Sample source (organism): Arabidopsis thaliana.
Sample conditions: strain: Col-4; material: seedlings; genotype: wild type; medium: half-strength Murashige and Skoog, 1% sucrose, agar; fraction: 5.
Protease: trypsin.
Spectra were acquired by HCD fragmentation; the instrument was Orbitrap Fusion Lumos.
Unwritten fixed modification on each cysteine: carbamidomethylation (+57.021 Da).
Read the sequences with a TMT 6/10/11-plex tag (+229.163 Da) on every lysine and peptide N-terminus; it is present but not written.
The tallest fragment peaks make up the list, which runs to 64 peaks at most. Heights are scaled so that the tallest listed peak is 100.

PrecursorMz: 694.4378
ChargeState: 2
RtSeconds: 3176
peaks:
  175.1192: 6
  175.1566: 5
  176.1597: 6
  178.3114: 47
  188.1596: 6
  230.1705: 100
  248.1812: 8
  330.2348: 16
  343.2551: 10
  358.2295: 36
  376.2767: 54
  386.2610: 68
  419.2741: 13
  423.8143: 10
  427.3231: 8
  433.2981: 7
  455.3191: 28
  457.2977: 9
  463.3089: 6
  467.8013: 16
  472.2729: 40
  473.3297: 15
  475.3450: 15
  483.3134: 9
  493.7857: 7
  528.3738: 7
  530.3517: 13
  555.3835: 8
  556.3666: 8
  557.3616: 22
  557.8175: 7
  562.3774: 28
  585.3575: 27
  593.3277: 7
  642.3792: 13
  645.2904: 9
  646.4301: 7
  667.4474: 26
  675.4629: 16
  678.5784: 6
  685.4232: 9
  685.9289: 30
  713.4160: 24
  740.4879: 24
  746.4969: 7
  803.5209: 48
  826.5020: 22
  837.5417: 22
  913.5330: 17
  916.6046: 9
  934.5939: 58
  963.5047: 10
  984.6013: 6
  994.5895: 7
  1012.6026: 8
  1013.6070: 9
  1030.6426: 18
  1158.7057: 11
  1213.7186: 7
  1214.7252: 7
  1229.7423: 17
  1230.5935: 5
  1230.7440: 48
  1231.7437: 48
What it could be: {"QNIGALSVK": "99%"}
Error: +0.7 ppm | Share of listed intensity explained: 48% | Cleavages seen: 8 of 8 | Precursor neutral mass: 1386.861 Da | Residues the ladder does not order: none
Peaks accounted for:
| m/z | ion |
|---|---|
| 230.1705 | whole tag |
| 330.2348 | a1 |
| 358.2295 | b1 |
| 376.2767 | y1 |
| 472.2729 | b2 |
| 475.3450 | y2 |
| 557.3616 | a3 |
| 562.3774 | y3 |
| 585.3575 | b3 |
| 642.3792 | b4 |
| 675.4629 | y4 |
| 685.4232 | a5 |
| 685.9289 | p-NH3²⁺ |
| 713.4160 | b5 |
| 746.4969 | y5 |
| 803.5209 | y6 |
| 826.5020 | b6 |
| 913.5330 | b7 |
| 916.6046 | y7 |
| 984.6013 | a8 |
| 994.5895 | b8-H2O |
| 1012.6026 | b8 |
| 1013.6070 | b8 iso1 |
| 1030.6426 | y8 |